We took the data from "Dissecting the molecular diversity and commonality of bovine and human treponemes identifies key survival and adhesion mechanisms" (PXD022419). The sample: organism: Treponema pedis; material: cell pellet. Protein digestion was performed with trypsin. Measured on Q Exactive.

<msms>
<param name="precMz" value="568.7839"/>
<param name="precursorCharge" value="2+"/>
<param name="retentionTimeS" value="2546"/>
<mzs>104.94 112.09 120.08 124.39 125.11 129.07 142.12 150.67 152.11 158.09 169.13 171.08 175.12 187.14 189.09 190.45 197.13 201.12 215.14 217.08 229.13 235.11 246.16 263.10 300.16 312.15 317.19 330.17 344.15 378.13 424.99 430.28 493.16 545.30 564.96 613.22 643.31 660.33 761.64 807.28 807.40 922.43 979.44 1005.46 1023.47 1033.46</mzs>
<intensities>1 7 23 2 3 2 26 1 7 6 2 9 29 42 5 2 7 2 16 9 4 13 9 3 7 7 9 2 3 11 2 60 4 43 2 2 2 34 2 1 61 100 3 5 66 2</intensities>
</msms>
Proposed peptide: ITDFDDLAAR (prob. 0.99)
Chemical formula: C49H77N13O18; Theoretical neutral mass: 1135.5510 Da; Bonds covered: 9 of 9; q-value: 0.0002; Observed mass: 1135.553 Da; Order not shown by the fragments: none
Matched peaks:
- imm R-NH3, 112.09
- imm F, 120.08
- y1-NH3, 158.09
- y1, 175.12
- a2, 187.14
- internal-TD-CO, 189.09
- b2-H2O, 197.13
- b2, 215.14
- internal-TD, 217.08
- y2-NH3, 229.13
- internal-DF-CO, 235.11
- y2, 246.16
- internal-DF, 263.10
- y3-NH3, 300.16
- b3-H2O, 312.15
- y3, 317.19
- b3, 330.17
- internal-DDL, 344.15
- internal-DFD, 378.13
- y4, 430.28
- internal-DFDD, 493.16
- y5, 545.30
- y6-NH3, 643.31
- y6, 660.33
- y7, 807.40
- y8, 922.43
- y9-H2O, 1005.46
- y9, 1023.47